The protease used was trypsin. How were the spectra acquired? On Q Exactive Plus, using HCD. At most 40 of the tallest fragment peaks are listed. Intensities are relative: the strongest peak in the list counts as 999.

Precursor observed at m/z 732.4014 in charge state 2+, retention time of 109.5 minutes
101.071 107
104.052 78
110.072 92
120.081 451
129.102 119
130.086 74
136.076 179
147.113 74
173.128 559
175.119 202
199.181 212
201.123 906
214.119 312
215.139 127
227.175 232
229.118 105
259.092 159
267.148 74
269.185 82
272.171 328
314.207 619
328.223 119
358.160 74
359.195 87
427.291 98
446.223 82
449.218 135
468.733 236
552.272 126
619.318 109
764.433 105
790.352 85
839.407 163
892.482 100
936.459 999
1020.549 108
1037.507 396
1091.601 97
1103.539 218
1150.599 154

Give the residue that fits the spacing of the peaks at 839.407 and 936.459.
Delta = 97.052; match: proline (P) (residue mass 97.053).

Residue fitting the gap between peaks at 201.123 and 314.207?
The spacing of 113.084 matches leucine or isoleucine (L/I), whose residue mass is 113.084.

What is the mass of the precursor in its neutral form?
In daltons, 1462.788, from (m/z − 1.00728) × 2.

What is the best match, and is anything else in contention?
1) SIIITPGYGLC[Carbamidomethyl]AAK [99%]

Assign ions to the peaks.
147.113: y1+, 449.218: y4+, 619.318: y6+, 839.407: y8+, 936.459: y9+, 468.733: y9++, 1037.507: y10+, 1150.599: y11+, 201.123: b2+, 314.207: b3+, 427.291: b4+, 129.102: y1-H2O+, 130.086: y1-NH3+, 173.128: a2+, 199.181: internal II-CO, 215.139: internal IT, 227.175: internal II, 328.223: internal IIT, 136.076: imm. Y

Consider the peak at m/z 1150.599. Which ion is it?
m/z 1150.599 corresponds to y11+, i.e. the last 11 residues (ITPGYGLCAAK), charge 1+.

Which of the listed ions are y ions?
y1, y4, y6, y8, y9, y10 and y11.

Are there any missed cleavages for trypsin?
Zero.

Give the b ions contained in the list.
b2, b3 and b4.